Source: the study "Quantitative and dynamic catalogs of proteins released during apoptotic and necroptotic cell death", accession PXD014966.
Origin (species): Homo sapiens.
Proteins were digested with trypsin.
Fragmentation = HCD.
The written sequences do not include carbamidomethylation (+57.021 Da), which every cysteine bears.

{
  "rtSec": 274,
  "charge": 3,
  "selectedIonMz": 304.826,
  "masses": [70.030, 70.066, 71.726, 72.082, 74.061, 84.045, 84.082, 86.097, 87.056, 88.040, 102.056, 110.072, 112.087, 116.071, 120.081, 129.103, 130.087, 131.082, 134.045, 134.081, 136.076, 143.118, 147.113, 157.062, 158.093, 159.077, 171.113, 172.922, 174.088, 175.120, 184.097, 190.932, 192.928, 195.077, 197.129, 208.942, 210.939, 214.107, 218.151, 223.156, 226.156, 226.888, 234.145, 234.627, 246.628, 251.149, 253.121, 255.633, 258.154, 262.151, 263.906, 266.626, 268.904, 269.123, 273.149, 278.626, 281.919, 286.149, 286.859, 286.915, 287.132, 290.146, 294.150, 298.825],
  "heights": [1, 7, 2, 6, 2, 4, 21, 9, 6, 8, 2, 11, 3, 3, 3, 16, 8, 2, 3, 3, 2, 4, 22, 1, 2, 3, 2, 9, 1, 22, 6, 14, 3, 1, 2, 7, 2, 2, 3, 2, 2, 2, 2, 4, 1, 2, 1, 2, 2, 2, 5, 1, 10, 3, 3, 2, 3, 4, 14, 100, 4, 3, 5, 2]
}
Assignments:
175.120 → y1
290.146 → y2
214.107 → y3²⁺
258.154 → b2
158.093 → y1-NH3
234.627 → b4-H2O²⁺
298.825 → precursor-H2O³⁺
74.061 → immonium T
86.097 → immonium L/I
88.040 → immonium D
110.072 → immonium H
112.087 → immonium R-NH3
Ranked matches:
#1 RTLDHDR | very likely, 90%
Modifications: none
Chemical formula: C36H61N15O13
From protein: Attractin (ATRN, O75882)
Residues: 697-703
Neutral mass: 911.456 Da
Residues the ladder does not order: R1-T2, L3-D4